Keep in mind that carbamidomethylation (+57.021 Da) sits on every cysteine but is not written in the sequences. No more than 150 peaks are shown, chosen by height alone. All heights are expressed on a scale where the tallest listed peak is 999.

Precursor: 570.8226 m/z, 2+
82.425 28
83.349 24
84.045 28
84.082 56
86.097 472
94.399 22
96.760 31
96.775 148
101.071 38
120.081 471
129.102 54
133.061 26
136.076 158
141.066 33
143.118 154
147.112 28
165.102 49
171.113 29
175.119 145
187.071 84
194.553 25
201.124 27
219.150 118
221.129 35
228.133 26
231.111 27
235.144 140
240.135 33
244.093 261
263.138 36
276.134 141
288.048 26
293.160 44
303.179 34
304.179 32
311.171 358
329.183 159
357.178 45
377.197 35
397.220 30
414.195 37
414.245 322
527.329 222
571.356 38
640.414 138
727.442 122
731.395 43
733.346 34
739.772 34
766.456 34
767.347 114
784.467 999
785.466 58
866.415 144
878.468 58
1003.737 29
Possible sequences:
* ADGIGSLLPAAR (99%)
Molecular formula: C49H85N15O16
Mass error: +0.7 ppm
Bonds covered: 8 of 11
Taxon: Escherichia coli
Order not shown by the fragments: A1-D2, P9-A11
Peak labels: 175.119 y1, 414.245 y4, 527.329 y5, 640.414 y6, 727.442 y7, 784.467 y8, 187.071 b2, 244.093 b3, 357.178 b4, 414.195 b5, 397.220 y4-NH3, 766.456 y8-H2O, 329.183 a4, 143.118 internal GI-CO, 171.113 internal GI, 201.124 internal SL, 228.133 internal GIG, 240.135 internal PAA, 86.097 immonium L/I, 785.466 y8 isotope

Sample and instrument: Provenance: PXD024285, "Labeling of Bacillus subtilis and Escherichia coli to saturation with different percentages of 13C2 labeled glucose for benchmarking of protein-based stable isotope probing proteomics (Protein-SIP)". The study covers Escherichia coli and Bacillus subtilis subsp. subtilis 6051-HGW. Sample details: strain: K12; material: cells; medium: M9 minimal medium with glucose; treatment: glucose-2-13C labeling; dose: 0% 13C2 glucose (natural abundance). Proteins were proteolysed with trypsin. MS instrument: Q Exactive Plus | fragmentation: HCD.